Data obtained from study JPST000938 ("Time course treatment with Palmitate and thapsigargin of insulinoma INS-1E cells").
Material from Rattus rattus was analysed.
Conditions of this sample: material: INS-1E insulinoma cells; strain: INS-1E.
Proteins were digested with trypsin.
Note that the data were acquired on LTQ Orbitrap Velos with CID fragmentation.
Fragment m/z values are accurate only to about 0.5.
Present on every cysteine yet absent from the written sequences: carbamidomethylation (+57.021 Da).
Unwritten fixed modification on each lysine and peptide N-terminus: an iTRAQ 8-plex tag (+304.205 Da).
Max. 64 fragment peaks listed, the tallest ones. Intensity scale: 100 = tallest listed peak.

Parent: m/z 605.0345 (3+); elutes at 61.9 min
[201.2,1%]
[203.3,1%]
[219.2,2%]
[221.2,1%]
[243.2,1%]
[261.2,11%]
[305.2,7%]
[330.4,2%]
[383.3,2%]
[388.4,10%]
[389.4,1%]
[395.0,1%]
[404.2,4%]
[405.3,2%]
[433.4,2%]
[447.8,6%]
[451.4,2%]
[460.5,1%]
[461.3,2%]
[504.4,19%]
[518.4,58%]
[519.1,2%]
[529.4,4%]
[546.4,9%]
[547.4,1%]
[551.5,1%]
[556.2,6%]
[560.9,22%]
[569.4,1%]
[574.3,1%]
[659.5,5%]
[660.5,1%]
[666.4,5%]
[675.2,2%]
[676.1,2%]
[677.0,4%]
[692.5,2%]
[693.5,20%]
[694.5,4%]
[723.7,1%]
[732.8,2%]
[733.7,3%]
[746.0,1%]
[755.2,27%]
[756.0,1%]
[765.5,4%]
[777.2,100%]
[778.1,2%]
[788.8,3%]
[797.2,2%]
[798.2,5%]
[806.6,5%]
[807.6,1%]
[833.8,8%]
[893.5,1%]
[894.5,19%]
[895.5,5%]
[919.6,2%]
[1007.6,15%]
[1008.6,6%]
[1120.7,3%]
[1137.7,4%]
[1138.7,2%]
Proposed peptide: VFDVELLKLE 0.99
Modified residues: only the fixed ones
Calculated mass: 1812.0858 Da
Bonds covered: 8 of 9
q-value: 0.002
Precursor neutral mass: 1812.082 Da
Peptide ends: one end was not made by the enzyme
Residues whose order the peaks leave open: F2-D3
Annotated peaks:
m/z 261.2: y2
m/z 404.2: b1
m/z 447.8: b5++
m/z 504.4: b6++
m/z 560.9: b7++
m/z 666.4: b3
m/z 693.5: y3
m/z 694.5: y3 M+1
m/z 765.5: b4
m/z 777.2: b8++
m/z 806.6: y4
m/z 807.6: y4 M+1
m/z 833.8: b9++
m/z 894.5: b5
m/z 895.5: b5 M+1
m/z 919.6: y5
m/z 1007.6: b6
m/z 1008.6: b6 M+1
m/z 1120.7: b7